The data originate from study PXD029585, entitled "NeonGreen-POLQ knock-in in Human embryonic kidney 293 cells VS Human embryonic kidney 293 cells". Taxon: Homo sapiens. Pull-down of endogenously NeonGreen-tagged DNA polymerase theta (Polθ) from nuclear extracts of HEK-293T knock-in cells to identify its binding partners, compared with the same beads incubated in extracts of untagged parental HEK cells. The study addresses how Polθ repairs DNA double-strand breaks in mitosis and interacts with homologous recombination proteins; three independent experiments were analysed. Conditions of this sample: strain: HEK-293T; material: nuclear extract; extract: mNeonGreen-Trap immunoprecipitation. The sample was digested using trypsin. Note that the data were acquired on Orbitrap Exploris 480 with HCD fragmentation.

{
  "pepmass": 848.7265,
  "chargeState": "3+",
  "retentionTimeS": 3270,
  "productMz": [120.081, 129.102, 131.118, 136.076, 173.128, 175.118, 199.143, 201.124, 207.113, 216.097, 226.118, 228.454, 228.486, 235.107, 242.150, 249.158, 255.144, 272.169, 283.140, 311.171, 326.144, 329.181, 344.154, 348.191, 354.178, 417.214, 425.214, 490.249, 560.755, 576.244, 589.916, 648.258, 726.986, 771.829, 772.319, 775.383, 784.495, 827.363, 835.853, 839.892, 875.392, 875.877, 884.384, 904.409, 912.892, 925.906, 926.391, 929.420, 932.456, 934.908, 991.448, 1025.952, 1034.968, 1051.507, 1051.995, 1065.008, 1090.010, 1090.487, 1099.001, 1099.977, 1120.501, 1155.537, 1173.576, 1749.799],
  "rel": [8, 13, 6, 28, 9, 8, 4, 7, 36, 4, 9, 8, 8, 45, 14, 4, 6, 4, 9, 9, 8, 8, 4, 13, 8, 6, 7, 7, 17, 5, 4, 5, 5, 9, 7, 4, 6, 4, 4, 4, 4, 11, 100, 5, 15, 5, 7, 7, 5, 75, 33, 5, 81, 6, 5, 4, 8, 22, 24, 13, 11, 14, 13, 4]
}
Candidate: AYLQSITPQGYSDSEERESMPR - 99%
Mods: none | Formula: C107H166N30O40S | Bonds covered: 13 of 21 | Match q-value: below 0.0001 | Organism: Homo sapiens | Residues the ladder does not order: A1-Y2, G10-D13, S14-E16, R17-E18, S19-M20
Assignments:
  175.118 y1
  272.169 y2
  490.249 y4
  775.383 y6
  1120.501 y9
  560.755 y9++
  771.829 y13++
  835.853 y14++
  884.384 y15++
  934.908 y16++
  991.448 y17++
  1034.968 y18++
  1099.001 y19++
  1155.537 y20++
  235.107 b2
  348.191 b3
  255.144 y2-NH3
  875.877 y15-NH3++
  925.906 y16-H2O++
  926.391 y16-NH3++
  1025.952 y18-H2O++
  1090.487 y19-NH3++
  207.113 a2
  173.128 internal-SI-CO
  201.124 internal-SI
  216.097 internal-QS
  226.118 internal-PQ
  242.150 internal-LQ
  283.140 internal-PQG
  311.171 internal-LQS-H2O
  329.181 internal-LQS
  648.258 internal-PQGYSD
  136.076 Imm-Y